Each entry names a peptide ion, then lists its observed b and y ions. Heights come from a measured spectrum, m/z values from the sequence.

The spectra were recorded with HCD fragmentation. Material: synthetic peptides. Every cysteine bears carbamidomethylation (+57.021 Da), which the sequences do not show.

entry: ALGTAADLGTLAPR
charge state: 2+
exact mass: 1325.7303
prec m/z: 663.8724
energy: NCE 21
m/z & INTENSITY & ion \\
175.12 & 30 & y(1) \\
185.13 & 350 & b(2) \\
242.15 & 130 & b(3) \\
272.17 & 860 & y(2) \\
343.21 & 890 & y(3) \\
414.23 & 320 & b(5) \\
456.29 & 180 & y(4) \\
485.27 & 200 & b(6) \\
543.30 & 120 & y(11)^2 \\
557.34 & 250 & y(5) \\
571.81 & 410 & y(12)^2 \\
600.30 & 240 & b(7) \\
614.36 & 1000 & y(6) \\
628.35 & 130 & y(13)^2 \\
713.38 & 260 & b(8) \\
727.45 & 360 & y(7) \\
770.40 & 90 & b(9) \\
842.47 & 730 & y(8) \\
871.45 & 120 & b(10) \\
913.51 & 950 & y(9) \\
984.54 & 860 & b(11) \\
1055.57 & 240 & b(12) \\
1085.59 & 120 & y(11) \\
1142.62 & 520 & y(12) \\

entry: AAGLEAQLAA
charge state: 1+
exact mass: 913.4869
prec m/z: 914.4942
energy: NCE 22
m/z & INTENSITY & ion \\
313.19 & 40 & b(4) \\
402.23 & 90 & y(4) \\
442.23 & 110 & b(5) \\
473.27 & 60 & y(5) \\
513.27 & 150 & b(6) \\
602.31 & 30 & y(6) \\
641.33 & 450 & b(7) \\
754.41 & 1000 & b(8) \\
772.42 & 30 & y(8) \\
825.45 & 790 & b(9) \\

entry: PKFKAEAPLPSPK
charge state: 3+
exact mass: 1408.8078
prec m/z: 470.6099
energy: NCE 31
m/z & INTENSITY & ion \\
147.11 & 190 & y(1) \\
214.63 & 70 & y(4)^2 \\
226.15 & 330 & b(2) \\
244.17 & 750 & y(2) \\
251.16 & 10 & b(4)^2 \\
286.68 & 50 & b(5)^2 \\
319.70 & 370 & y(6)^2 \\
331.20 & 120 & y(3) \\
351.20 & 110 & b(6)^2 \\
355.22 & 50 & y(7)^2 \\
373.22 & 150 & b(3) \\
386.72 & 400 & b(7)^2 \\
428.25 & 1000 & y(4) \\
435.25 & 480 & b(8)^2 \\
455.26 & 10 & y(9)^2 \\
491.79 & 180 & b(9)^2 \\
501.32 & 40 & b(4) \\
519.30 & 110 & y(10)^2 \\
540.32 & 40 & b(10)^2 \\
541.33 & 160 & y(5) \\
572.36 & 40 & b(5) \\
583.83 & 80 & b(11)^2 \\
592.84 & 170 & y(11)^2 \\
632.36 & 20 & b(12)^2 \\
638.39 & 690 & y(6) \\
656.88 & 300 & y(12)^2 \\
701.40 & 60 & b(6) \\
709.42 & 150 & y(7) \\
772.44 & 230 & b(7) \\
838.47 & 60 & y(8) \\
869.49 & 10 & b(8) \\
909.50 & 170 & y(9) \\
982.57 & 80 & b(9) \\
1037.60 & 30 & y(10) \\
1184.67 & 10 & y(11) \\